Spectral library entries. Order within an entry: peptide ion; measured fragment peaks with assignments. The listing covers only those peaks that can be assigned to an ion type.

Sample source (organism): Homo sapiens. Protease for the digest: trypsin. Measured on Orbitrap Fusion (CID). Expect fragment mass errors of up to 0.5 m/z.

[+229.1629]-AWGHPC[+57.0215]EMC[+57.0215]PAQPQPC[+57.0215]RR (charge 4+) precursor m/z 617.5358
596.6 / 100.0 <y14+++>, 681.3 / 31.5 <b4>, 765.6 / 24.1 <y12++>,
845.9 / 23.4 <y13++>, 894.2 / 22.1 <y14++>, 701.3 / 14.8 <y11++>,
653.4 / 9.8 <a4>, 635.7 / 8.7 <y10++>, 555.6 / 8.3 <y9++>,
544.3 / 6.6 <b3>, 680.0 / 5.9 <b9++>, 599.9 / 3.4 <b8++>,
341.4 / 3.1 <b4++>, 545.4 / 2.4 <b3 isotope>, 571.2 / 2.4 <y4-NH3>,
407.5 / 2.0 <y6++>
Conf.: firm

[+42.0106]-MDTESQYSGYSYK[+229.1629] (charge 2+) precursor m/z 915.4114
897.0 / 100.0 <b7>, 626.3 / 88.5 <y3>, 376.2 / 50.4 <y1>,
846.2 / 45.6 <y5>, 933.2 / 45.3 <y6>, 539.3 / 36.6 <y2>,
627.4 / 31.6 <y3 isotope>, 1204.2 / 26.5 <b10>, 1096.2 / 26.4 <y7>,
789.3 / 15.7 <y4>, 984.0 / 14.5 <b8>, 1291.3 / 11.3 <b11>,
1224.5 / 8.2 <y8>, 1023.0 / 7.6 <b9-H2O>, 1311.5 / 7.2 <y9>
Conf.: firm

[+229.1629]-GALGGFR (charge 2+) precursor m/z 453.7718
445.0 / 100.0 <prec-H2O++>, 549.1 / 53.8 <y5>, 585.3 / 50.4 <b5>,
358.3 / 25.7 <b2>, 436.2 / 18.6 <y4>, 471.3 / 18.2 <b3>,
175.1 / 18.0 <y1>, 443.4 / 15.3 <a3>, 305.2 / 10.3 <y2-NH3>,
158.2 / 9.9 <y1-NH3>, 586.3 / 7.9 <b5 isotope>, 330.3 / 6.9 <a2>,
322.2 / 4.7 <y2>, 359.3 / 4.1 <b2 isotope>, 567.4 / 3.4 <b5-H2O>,
472.3 / 2.4 <b3 isotope>
Conf.: firm

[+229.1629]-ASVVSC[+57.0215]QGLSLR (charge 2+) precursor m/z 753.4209
744.6 / 100.0 <prec-H2O++>, 1205.6 / 59.4 <y11>, 1019.4 / 59.0 <y9>,
920.3 / 55.2 <y8>, 586.3 / 48.9 <b4>, 487.3 / 44.6 <b3>,
1331.5 / 35.8 <b11>, 673.5 / 34.2 <b5 or y6>, 459.3 / 23.6 <a3>,
388.3 / 19.5 <b2>, 961.3 / 18.9 <b7>, 301.2 / 18.6 <b1>,
273.2 / 13.4 <a1>, 545.3 / 13.0 <y5>
Conf.: good